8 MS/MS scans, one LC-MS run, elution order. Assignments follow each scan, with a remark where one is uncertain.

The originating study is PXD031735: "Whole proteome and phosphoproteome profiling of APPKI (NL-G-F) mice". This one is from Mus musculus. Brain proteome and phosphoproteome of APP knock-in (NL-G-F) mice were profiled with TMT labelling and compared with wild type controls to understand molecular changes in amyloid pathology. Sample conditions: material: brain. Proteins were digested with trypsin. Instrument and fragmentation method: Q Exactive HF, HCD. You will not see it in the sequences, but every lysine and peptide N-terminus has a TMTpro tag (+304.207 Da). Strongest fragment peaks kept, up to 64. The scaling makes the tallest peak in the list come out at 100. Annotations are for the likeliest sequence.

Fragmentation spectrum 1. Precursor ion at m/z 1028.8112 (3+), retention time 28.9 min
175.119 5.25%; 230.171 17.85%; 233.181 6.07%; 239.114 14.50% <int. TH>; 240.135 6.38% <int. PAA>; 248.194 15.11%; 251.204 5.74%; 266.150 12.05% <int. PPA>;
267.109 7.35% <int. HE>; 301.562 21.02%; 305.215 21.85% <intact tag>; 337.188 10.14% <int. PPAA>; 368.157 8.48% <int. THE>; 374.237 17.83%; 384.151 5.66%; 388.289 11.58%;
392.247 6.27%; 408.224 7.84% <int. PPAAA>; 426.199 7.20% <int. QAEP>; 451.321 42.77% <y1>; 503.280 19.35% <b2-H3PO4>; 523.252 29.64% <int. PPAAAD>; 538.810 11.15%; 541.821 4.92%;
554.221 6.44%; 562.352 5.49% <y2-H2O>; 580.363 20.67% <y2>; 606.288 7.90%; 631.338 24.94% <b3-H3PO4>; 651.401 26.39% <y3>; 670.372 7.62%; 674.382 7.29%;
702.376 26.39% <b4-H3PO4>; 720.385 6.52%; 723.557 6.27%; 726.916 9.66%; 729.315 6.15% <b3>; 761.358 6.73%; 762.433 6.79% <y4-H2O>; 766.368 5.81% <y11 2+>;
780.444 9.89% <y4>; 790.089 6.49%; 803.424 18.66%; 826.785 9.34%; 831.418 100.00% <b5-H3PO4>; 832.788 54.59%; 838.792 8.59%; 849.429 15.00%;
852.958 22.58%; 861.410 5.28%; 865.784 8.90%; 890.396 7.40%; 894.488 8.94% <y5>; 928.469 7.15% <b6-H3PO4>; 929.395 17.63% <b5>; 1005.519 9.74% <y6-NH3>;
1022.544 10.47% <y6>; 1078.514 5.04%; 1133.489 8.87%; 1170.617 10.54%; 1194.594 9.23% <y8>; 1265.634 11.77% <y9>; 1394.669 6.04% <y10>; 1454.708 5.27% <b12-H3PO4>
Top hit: S(ph)EQAEPPAAADTHEAGDQNEAEK via the M+1 peak, probability 99%
Modifications: phosphorylation on S1
Molecular formula: C112[13C]14H198N31[15N]4O52P
Monoisotopic mass: 3082.4014 Da
Neutral mass: 3083.412 Da (M+1 peak)

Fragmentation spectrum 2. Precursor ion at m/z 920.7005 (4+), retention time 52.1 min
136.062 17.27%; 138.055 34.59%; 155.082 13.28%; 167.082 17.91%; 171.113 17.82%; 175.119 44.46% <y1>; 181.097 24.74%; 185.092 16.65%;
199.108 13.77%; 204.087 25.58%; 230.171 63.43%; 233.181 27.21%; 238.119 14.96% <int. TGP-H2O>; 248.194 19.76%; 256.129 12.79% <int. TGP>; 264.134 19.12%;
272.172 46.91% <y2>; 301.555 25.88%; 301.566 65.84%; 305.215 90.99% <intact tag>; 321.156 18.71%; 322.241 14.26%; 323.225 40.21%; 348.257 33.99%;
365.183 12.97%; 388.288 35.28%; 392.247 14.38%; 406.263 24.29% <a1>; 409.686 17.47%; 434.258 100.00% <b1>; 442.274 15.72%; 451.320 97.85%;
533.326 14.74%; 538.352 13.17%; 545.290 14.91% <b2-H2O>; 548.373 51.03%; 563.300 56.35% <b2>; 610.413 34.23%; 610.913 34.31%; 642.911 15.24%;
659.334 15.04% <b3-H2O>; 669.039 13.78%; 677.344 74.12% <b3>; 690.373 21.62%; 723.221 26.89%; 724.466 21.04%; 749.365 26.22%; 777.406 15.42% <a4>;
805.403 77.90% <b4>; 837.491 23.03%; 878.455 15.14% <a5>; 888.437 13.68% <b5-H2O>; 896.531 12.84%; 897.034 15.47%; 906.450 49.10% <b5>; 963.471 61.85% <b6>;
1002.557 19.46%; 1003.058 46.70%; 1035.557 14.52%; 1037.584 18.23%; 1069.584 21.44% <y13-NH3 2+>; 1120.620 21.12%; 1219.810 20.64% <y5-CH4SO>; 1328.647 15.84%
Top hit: EENQTGPT(ph)TT(ph)PSDTQDLDM(ox)KKPR via the M+2 peak, probability 20%; else EENQTGPTTT(ph)PS(ph)DTQDLDM(ox)KKPR via the M+2 peak, probability 20%; else EENQTGPTT(ph)T(ph)PSDTQDLDM(ox)KKPR via the M+2 peak, probability 15%; else EENQTGPTTT(ph)PSDT(ph)QDLDM(ox)KKPR via the M+2 peak, probability 10%; else another sequence or form, probability 35%
Neutral mass: 3678.773 Da (M+2 peak)

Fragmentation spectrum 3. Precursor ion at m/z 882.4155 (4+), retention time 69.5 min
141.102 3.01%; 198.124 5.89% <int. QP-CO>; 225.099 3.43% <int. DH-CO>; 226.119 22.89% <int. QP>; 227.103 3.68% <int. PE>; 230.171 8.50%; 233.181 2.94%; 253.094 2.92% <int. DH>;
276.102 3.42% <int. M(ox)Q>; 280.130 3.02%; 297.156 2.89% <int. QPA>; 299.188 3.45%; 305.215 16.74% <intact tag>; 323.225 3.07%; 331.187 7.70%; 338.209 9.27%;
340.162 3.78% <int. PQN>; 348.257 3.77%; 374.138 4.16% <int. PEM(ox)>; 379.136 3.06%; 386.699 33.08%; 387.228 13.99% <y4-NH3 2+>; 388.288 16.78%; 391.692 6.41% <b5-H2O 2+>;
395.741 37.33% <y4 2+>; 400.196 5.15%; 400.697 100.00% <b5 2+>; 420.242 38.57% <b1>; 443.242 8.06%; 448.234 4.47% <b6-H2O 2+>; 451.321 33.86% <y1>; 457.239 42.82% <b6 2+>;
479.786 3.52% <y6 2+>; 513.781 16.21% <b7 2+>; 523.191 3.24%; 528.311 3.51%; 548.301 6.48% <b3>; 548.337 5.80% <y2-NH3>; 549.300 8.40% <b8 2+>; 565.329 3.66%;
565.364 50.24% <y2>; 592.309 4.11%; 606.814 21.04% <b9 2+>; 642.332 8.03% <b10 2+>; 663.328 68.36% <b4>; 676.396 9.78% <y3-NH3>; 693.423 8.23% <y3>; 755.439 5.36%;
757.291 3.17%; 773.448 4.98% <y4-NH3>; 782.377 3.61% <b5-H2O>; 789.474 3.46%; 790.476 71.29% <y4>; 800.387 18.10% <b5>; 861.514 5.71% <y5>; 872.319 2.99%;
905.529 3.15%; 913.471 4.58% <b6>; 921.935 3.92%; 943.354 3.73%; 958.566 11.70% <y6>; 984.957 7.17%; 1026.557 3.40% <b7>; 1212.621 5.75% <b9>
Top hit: N(deam)GADHLLADAY(ph)SGHDGSPEM(ox)QPAPQNK via the M+1 peak, probability 90%
Modifications: deamidation on N1, phosphorylation on Y11 and oxidation on M20
Molecular formula: C134[13C]14H228N37[15N]4O54PS
Monoisotopic mass: 3524.6165 Da
Taxon: Mus musculus
Neutral mass: 3525.633 Da (M+1 peak)

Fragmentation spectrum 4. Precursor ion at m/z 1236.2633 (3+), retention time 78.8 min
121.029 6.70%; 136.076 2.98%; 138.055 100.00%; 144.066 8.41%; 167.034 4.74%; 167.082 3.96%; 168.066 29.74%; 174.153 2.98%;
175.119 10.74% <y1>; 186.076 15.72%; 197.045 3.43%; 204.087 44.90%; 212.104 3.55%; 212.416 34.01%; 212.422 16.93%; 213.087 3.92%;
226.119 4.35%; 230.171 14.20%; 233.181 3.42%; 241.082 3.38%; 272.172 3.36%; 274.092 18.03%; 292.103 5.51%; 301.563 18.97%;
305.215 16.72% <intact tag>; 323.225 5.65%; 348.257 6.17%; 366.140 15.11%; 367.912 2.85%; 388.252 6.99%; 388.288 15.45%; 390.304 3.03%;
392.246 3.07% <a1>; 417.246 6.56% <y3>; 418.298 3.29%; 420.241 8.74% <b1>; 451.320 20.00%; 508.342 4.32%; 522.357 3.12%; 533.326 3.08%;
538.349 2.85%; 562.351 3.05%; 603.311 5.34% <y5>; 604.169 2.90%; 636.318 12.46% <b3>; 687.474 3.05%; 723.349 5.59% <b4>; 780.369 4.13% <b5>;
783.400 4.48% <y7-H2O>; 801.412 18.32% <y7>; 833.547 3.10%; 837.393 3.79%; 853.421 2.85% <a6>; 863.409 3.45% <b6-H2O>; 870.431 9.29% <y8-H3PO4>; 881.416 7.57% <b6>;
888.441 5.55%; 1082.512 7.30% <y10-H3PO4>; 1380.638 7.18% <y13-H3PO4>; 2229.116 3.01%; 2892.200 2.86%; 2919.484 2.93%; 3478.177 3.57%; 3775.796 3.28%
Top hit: DTDSGTPFNSPVSANKPSNPDS(ph)PTGEIER via the M+2 peak, probability 70%; else DTDSGTPFNSPVSANKPS(ph)NPDSPTGEIER via the M+2 peak, probability 10%; else DTDSGTPFNS(ph)PVSANKPSNPDSPTGEIER via the M+2 peak, probability 5%; else another sequence or form, probability 15%
Taxon: Mus musculus
Neutral mass: 3705.768 Da (M+2 peak)

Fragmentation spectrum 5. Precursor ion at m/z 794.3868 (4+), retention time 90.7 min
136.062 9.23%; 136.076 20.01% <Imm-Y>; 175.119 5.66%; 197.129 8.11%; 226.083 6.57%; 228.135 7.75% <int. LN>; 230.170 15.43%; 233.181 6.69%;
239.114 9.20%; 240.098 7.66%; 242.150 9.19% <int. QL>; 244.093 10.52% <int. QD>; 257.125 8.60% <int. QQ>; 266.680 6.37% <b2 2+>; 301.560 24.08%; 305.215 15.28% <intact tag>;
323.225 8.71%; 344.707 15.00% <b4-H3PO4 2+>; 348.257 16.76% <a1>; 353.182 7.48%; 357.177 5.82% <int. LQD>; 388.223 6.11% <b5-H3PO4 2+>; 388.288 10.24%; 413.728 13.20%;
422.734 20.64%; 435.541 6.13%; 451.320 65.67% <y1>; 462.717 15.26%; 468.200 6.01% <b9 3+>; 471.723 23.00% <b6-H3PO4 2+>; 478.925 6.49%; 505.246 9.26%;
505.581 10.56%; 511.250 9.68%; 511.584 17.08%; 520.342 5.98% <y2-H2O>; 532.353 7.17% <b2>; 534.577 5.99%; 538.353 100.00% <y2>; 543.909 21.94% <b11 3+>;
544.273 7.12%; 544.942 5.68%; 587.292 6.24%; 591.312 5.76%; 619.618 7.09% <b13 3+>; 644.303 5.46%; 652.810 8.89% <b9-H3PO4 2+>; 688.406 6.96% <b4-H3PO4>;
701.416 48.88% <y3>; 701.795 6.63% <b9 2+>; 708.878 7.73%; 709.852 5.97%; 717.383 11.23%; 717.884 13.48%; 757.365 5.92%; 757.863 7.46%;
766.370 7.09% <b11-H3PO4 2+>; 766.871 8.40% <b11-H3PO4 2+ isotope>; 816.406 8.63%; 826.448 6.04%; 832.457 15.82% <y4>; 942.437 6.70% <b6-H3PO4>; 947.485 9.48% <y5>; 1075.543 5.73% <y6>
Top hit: ARSS(ph)SS(ph)PQHLNVQQLQDMYSK via the M+2 peak, probability 65%; else ARS(ph)SSS(ph)PQHLNVQQLQDMYSK via the M+2 peak, probability 25%
Taxon: Mus musculus
Neutral mass: 3173.518 Da (M+2 peak)

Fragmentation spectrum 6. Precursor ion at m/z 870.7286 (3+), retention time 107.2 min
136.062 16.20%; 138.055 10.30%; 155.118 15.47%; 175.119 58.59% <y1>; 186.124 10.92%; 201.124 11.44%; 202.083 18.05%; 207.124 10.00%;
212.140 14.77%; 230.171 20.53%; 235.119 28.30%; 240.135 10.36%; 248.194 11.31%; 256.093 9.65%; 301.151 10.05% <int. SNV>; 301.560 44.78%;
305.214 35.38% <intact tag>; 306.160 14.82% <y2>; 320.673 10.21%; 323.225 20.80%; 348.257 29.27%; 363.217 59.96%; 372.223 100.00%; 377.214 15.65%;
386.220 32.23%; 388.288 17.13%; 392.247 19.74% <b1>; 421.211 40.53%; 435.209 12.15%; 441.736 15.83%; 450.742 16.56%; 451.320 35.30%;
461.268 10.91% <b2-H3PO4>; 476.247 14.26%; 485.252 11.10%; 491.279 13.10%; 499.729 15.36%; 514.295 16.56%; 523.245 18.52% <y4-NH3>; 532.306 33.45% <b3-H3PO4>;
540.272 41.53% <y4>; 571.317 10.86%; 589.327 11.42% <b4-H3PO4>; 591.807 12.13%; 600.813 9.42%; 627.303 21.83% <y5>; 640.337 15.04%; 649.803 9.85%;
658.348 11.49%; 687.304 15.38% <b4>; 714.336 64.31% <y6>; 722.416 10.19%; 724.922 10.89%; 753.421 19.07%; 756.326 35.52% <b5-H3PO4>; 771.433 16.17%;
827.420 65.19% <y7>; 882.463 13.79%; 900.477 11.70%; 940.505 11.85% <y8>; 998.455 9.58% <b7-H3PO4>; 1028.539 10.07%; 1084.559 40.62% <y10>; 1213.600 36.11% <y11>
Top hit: SS(ph)AGS(ph)LESNVEGSIISSPHMR via the M+1 peak, probability 95%
Modifications: phosphorylation on S2 and phosphorylation on S5
Molecular formula: C95[13C]7H172N28[15N]2O43P2S
Monoisotopic mass: 2608.1566 Da
Taxon: Mus musculus
Neutral mass: 2609.164 Da (M+1 peak)

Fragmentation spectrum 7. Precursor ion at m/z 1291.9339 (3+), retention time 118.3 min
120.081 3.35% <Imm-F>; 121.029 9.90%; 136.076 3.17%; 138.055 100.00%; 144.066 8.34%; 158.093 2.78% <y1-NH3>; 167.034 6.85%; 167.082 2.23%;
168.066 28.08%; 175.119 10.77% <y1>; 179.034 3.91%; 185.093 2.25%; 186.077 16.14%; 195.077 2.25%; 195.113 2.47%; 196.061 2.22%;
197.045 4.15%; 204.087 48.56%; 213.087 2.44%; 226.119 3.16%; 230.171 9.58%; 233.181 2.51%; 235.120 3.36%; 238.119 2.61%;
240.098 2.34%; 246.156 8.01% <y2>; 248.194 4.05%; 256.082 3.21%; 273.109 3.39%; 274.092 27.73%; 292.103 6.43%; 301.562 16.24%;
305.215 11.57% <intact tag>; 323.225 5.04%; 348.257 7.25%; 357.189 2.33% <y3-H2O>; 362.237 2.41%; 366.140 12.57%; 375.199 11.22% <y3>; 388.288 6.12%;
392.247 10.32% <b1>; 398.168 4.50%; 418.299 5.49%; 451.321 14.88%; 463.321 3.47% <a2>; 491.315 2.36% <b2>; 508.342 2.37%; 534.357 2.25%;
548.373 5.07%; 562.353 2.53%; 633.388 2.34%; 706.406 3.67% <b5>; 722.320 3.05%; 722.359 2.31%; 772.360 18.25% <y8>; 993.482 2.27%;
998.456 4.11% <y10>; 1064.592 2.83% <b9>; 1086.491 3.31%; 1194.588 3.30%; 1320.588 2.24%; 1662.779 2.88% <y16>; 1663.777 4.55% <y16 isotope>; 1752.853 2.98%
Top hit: SVSGASTGLSSS(ph)PLSSPRS(ph)PVFSFSPEPGAGDEAR via the M+2 peak, probability 15%; else SVSGASTGLSSS(ph)PLSS(ph)PRSPVFSFSPEPGAGDEAR via the M+2 peak, probability 10%; else SVSGASTGLSSSPLSS(ph)PRS(ph)PVFSFSPEPGAGDEAR via the M+2 peak, probability 10%; else SVSGASTGLS(ph)SSPLSSPRS(ph)PVFSFSPEPGAGDEAR via the M+2 peak, probability 5%; else another sequence or form, probability 60%
Neutral mass: 3872.780 Da (M+2 peak)

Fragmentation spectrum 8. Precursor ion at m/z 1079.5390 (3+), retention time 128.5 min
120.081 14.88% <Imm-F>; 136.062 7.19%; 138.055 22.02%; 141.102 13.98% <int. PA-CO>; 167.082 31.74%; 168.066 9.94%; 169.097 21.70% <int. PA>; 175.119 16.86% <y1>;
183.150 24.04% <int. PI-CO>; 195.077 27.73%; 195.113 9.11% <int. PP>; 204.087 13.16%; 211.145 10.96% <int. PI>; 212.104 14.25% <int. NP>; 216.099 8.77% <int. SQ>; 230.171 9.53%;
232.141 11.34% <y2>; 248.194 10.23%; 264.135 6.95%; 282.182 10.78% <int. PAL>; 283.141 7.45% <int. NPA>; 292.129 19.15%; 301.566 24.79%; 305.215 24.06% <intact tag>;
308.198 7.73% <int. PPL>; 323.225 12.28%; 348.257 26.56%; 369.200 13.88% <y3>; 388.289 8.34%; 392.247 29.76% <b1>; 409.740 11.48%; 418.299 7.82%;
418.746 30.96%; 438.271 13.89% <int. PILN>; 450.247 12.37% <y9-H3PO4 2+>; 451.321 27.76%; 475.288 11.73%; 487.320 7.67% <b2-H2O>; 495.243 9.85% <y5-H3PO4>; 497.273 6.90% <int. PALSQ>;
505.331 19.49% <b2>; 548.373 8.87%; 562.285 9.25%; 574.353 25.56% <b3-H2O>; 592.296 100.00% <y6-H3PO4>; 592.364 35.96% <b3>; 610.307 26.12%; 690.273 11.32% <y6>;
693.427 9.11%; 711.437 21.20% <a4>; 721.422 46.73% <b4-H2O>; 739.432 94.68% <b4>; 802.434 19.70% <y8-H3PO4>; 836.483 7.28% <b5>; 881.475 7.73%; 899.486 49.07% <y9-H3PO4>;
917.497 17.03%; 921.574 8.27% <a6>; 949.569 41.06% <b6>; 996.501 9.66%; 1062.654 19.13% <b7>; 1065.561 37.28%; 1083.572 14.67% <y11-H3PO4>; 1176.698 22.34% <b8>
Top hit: SLSFPILNPALSQSS(ph)QPSPPLPGS(ph)HGR via the M+1 peak, probability 30%; else SLSFPILNPALS(ph)QSSQPSPPLPGS(ph)HGR via the M+1 peak, probability 25%; else SLSFPILNPALSQS(ph)SQPSPPLPGS(ph)HGR via the M+1 peak, probability 20%; else SLSFPILNPALSQSSQPS(ph)PPLPGS(ph)HGR via the M+1 peak, probability 20%
Taxon: Mus musculus
Neutral mass: 3235.595 Da (M+1 peak)